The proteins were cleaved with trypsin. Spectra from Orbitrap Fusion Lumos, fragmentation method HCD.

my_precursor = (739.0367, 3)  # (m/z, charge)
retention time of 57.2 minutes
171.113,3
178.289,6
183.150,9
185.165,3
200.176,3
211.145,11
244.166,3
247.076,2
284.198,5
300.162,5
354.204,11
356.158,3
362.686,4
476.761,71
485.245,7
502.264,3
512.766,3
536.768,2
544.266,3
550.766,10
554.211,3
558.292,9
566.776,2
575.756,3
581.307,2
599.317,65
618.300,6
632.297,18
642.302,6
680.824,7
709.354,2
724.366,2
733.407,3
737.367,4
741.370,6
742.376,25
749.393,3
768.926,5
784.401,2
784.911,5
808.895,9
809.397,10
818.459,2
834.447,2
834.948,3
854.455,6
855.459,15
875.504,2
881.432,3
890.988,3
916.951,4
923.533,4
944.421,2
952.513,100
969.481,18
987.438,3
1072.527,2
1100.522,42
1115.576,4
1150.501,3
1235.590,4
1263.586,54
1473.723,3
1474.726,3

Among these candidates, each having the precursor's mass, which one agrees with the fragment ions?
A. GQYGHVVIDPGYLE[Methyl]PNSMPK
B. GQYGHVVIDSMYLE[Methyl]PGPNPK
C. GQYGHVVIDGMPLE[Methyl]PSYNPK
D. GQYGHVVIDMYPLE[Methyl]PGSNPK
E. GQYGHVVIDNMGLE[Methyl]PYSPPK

GQYGHVVIDMYPLE[Methyl]PGSNPK, option D. Looking at matched b and y ions, we get 7 for A, 7 for B, 7 for C, 24 for D and 8 for E.

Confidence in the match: high
Fragment assignments:
| m/z | ion |
|---|---|
| 244.17 | y2 |
| 502.26 | y5 |
| 599.32 | y6 |
| 300.16 | y6^2 |
| 742.38 | y7 |
| 855.46 | y8 |
| 952.51 | y9 |
| 476.76 | y9^2 |
| 1115.58 | y10 |
| 558.29 | y10^2 |
| 1474.73 | y13 |
| 642.30 | b6 |
| 741.37 | b7 |
| 854.46 | b8 |
| 969.48 | b9 |
| 485.25 | b9^2 |
| 1100.52 | b10 |
| 550.77 | b10^2 |
| 1263.59 | b11 |
| 632.30 | b11^2 |
| 680.82 | b12^2 |
| 1473.72 | b13 |
| 737.37 | b13^2 |
| 808.90 | b14^2 |
| 581.31 | y6-18 |
| 724.37 | y7-18 |
| 362.69 | y7-18^2 |
| 1072.53 | a10 |
| 1235.59 | a11 |
| 183.15 | int(PL-28) |
| 211.15 | int(PL) |
| 247.08 | int(DM) |
| 354.20 | int(PLE[Methyl]) |
| 356.16 | int(PGSN) |
| 809.40 | b14^2 13C |